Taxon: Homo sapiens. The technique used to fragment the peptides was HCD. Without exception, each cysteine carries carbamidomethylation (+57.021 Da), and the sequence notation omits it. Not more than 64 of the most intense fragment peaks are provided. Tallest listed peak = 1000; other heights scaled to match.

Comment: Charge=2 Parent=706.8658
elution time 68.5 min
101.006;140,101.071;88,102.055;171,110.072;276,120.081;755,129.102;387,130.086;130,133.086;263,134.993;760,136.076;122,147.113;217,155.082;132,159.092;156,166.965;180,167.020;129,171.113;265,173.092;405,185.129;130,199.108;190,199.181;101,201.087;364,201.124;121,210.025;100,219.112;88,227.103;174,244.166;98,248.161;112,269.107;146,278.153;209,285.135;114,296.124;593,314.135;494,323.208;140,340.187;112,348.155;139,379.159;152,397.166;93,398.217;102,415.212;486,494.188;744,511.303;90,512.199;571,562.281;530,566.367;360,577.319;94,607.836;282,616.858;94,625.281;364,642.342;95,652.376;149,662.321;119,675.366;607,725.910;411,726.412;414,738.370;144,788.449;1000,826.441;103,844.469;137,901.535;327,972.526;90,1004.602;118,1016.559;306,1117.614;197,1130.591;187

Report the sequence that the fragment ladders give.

Precursor m/z = 706.8658, charge = 2+, neutral mass = 1411.717 Da.

The y series is read from the C-terminus and starts from water plus a proton (19.018):
y1 147.113: +128.095 = K
y2 278.153: +131.040 = M
y3 415.212: +137.059 = H
y4 562.281: +147.069 = F
y5 675.366: +113.085 = L/I
y6 788.449: +113.083 = L/I
y7 901.535: +113.086 = L/I
y8 1016.559: +115.024 = D
y9 1117.614: +101.055 = T
Taking the last y ion from MH+ leaves 295.11 = a gap, not read here

b-ion ladder, read starting at the N-terminus, from a single proton (1.007):
b? 296.124: +295.117 = a gap, not read here
b? 512.199: +216.075 = maybe D + T, or E + S; order not shown
b? 625.281: +113.082 = L/I
b? 738.370: +113.089 = L/I

The steps fix <295.117>TDLLLFHMK, where a mass stands for residues that they leave open. I and L are not distinguished.

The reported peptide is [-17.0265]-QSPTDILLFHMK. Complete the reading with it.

- [-17.0265]-QSP: calculated 295.117, observed 295.117
The whole peptide comes to 1411.717 Da, against 1411.717 measured.

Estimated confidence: firm, 99%
Fragment matches: y6 (788.449); imm F (120.081); b5-H2O (494.188); y5 (675.366); b3 (296.124); b5 (512.199); y4 (562.281); int PTD (314.135); y3 (415.212); y1-H2O (129.102); b6 (625.281); y7 (901.535); y8 (1016.559); y10^2+ (607.836); imm H (110.072); int PT-CO (171.113); y1 (147.113); y2 (278.153); y9 (1117.614); int PT (199.108); b4-H2O (379.159); int HM (269.107); b7 (738.370); y1-NH3 (130.086); int FH (285.135); int LFH (398.217); y11-H2O^2+ (642.342); int LLFH (511.303); imm Q (101.071)